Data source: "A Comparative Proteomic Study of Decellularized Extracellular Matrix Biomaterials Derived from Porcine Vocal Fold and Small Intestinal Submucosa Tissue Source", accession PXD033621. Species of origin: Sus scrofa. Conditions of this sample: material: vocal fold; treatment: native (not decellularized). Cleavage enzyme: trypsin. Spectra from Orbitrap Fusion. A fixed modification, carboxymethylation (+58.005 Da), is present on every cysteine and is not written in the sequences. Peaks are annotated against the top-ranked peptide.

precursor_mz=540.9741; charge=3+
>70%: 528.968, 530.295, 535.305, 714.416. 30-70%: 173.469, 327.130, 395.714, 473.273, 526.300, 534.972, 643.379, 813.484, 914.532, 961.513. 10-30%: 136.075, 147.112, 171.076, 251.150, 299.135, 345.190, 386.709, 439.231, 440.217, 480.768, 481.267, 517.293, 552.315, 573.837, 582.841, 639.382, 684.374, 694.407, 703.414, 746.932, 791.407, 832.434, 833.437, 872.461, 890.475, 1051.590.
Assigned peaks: {"147.112": "y1", "473.273": "y5", "530.295": "y6", "643.379": "y7", "714.416": "y8", "813.484": "y9", "914.532": "y10", "1051.590": "y11", "526.300": "y11^2", "582.841": "y12^2", "639.382": "y13^2", "703.414": "y15^2", "746.932": "y16^2", "517.293": "y11-18^2", "573.837": "y12-18^2", "694.407": "y15-18^2", "327.130": "b4-17", "439.231": "b5-18", "440.217": "b5-17", "552.315": "b6-18", "345.190": "b7-18^2", "791.407": "b8-17", "395.714": "b8-18^2", "890.475": "b9-17", "961.513": "b10-17", "480.768": "b10-18^2", "534.972": "precursor-18^3", "251.150": "int(IH)", "481.267": "b10-18^2 13C", "535.305": "precursor-18^3 13C"}
Proposed peptide: QSGAIIHTVALGPSAAK
Conf.: 99%
Elemental formula: C71H121N21O22
Theoretical neutral mass: 1619.8995 Da
Error: +0.6 ppm
Intensity explained: 80%
Bond coverage: 12 of 16
Order not shown by the fragments: G3-A4, P13-A16